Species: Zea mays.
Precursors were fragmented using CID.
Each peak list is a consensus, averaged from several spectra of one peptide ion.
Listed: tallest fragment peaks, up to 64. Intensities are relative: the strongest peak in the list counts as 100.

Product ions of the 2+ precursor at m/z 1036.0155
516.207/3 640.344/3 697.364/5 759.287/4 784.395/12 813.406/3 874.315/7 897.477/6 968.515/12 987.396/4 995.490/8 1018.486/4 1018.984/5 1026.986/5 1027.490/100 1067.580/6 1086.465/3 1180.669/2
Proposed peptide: QM(ox)GLSDQDIVALSGGHTLGR
P(correct): 90%
Not ruled out: none close
Elemental formula: C85H143N27O31S; Bonds covered: 8 of 19; Order taken from the database: Q1-L4, S5-D8, G15-R20
Assigned peaks:
m/z 516.207: b5-NH3
m/z 640.344: y6
m/z 697.364: y7
m/z 759.287: b7-NH3
m/z 784.395: y8
m/z 813.406: y16++
m/z 874.315: b8-NH3
m/z 897.477: y9
m/z 968.515: y10
m/z 987.396: b9-NH3
m/z 1026.986: precursor-H2O++
m/z 1027.490: precursor-NH3++
m/z 1067.580: y11
m/z 1086.465: b10-NH3
m/z 1180.669: y12